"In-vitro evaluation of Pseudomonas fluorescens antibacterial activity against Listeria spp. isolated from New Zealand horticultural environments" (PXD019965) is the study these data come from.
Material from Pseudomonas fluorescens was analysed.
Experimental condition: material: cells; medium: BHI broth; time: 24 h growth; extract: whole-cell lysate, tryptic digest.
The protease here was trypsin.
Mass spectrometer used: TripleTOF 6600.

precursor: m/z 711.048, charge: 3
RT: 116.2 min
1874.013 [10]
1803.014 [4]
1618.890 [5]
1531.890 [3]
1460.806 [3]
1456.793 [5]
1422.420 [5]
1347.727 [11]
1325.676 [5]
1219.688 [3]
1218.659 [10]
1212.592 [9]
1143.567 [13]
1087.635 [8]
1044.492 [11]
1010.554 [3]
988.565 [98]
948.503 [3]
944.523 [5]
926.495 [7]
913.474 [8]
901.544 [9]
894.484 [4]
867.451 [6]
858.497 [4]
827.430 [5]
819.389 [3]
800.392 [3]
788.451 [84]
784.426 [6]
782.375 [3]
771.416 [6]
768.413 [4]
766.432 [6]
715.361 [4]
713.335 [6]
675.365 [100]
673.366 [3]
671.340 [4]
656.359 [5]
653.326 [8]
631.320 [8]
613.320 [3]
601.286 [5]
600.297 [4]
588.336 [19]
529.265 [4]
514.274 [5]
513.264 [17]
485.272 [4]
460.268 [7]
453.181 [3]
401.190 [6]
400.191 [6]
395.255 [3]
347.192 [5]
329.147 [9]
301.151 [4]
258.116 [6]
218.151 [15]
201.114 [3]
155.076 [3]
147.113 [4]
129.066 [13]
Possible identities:
* GAEAALSALEMVSLLSQLEAK 0.99
Calculated monoisotopic mass: 2130.1242 Da | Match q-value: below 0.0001 | Source protein: 6,7-dimethyl-8-ribityllumazine synthase (ribH, A0A0D0T7J8) | Location: 138-158 | Species: Pseudomonas fluorescens | Neutral mass: 2130.122 Da
Peak assignments: 129.07 = b_2, 147.11 = y_1, 218.15 = y_2, 301.15 = a_4, 329.15 = b_4, 347.19 = y_3, 400.19 = b_5, 460.27 = y_4, 485.27 = a_6, 513.26 = b_6, 588.34 = y_5, 600.30 = b_7, 653.33 = b_8-H2O, 671.34 = b_8, 675.37 = y_6, 766.43 = y_14++, 771.42 = y_7-NH3, 784.43 = b_9, 788.45 = y_7, 901.54 = y_8, 913.47 = b_10, 988.57 = y_9, 1044.49 = b_11, 1087.64 = y_10, 1143.57 = b_12, 1212.59 = b_13-H2O, 1218.66 = y_11, 1325.68 = b_14-H2O, 1347.73 = y_12, 1456.79 = b_15, 1460.81 = y_13, 1618.89 = y_15, 1803.01 = y_17, 1874.01 = y_18